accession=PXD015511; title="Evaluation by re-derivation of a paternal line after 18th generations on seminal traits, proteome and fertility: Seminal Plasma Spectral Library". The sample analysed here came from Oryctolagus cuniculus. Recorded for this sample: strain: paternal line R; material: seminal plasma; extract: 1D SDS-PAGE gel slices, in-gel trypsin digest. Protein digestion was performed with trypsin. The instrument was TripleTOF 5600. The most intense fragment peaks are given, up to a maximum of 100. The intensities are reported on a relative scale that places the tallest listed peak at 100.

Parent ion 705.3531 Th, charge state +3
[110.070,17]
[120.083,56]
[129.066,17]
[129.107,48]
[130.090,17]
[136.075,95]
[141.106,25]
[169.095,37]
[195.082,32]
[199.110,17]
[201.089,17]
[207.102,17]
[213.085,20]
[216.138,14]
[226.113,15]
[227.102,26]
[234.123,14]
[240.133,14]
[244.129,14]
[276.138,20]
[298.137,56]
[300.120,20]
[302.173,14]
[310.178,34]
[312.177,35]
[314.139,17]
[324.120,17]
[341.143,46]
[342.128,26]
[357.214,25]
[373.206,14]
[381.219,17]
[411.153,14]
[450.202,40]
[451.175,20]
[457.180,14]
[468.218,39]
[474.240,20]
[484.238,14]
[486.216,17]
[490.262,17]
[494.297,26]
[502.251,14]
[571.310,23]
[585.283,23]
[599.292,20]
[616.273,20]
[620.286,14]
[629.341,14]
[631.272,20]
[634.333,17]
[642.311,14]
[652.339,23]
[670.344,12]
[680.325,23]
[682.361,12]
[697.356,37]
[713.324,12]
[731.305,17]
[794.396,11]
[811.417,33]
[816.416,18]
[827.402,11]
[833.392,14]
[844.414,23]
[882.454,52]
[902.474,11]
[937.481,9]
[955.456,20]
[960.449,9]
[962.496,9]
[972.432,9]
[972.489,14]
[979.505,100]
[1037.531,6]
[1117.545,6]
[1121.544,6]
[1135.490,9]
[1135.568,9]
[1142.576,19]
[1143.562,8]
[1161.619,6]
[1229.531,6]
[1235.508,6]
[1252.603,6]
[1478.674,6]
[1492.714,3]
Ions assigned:
310.18	y2 +YK
381.22	y3 +A
494.30	y4 +L
811.42	y7 +EST
882.45	y8 +A
979.51	y9 +P
490.26	y9 2+
1142.58	y10 +Y
357.21	b3 +LKD
697.36	b6 +PEN
844.41	b7 +F
972.49	b8 +Q
794.40	y7-NH3
962.50	y9-NH3
1252.60	y11-H2O
680.33	b6-NH3
827.40	b7-NH3
955.46	b8-NH3
1117.55	b9-H2O
302.17	int. STL
324.12	int. DPE-H2O
342.13	int. DPE
616.27	int. PENFQ
120.08	F immonium
136.08	Y immonium
Proposed peptides:
1) LKDPENFQYPAESTLAYK | secure
Monoisotopic mass: 2113.0368 Da
Matched intensity: 39%
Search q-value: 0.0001
From protein: NAD(P)H dehydrogenase [quinone] 1 (NQO1, U3KNP2)
Protein's organism: Oryctolagus cuniculus